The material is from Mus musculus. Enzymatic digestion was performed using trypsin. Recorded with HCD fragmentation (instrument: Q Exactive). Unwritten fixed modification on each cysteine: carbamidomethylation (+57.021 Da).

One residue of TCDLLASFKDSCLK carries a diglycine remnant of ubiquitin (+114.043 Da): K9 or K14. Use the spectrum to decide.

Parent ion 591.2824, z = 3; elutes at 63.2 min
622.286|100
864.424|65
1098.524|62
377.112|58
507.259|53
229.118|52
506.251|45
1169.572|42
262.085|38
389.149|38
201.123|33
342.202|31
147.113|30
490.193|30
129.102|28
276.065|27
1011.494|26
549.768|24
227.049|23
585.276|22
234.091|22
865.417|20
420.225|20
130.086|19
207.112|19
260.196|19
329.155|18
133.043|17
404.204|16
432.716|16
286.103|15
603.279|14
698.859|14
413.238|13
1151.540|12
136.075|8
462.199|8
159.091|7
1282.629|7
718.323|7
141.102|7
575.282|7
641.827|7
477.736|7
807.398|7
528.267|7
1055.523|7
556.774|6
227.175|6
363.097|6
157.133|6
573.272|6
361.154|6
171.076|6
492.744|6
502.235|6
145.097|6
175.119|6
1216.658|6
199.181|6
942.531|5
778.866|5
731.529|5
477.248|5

For y1 at 147.113, y4 at 507.259 and y5 at 622.286, K9 gives a match and placement on K14 gives none. Site assignment: K9 (TCDLLASFK[GG]DSCLK).

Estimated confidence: almost certain, 99%
Assignments:
129.10  y1-H2O
130.09  y1-NH3
133.04  Imm-C(cam)
147.11  y1
199.18  int. LL-CO
201.12  int. DL-CO
227.18  int. LL
229.12  int. DL
234.09  a2
260.20  y2
262.09  b2
276.07  int. CD
342.20  int. DLL
361.15  int. SCL
363.10  int. DSC
377.11  b3
389.15  int. CDL
413.24  int. DLLA
420.23  y3
432.72  y6^2
462.20  a4
477.25  int. SFK[GG]
490.19  b4
502.24  int. CDLL
506.25  y7^2
507.26  y4
549.77  y8^2
575.28  a5
585.28  y9^2
603.28  b5
622.29  y5
641.83  y10^2
864.42  y6
1011.49  y7
1098.52  y8
1151.54  y9-H2O
1169.57  y9
1282.63  y10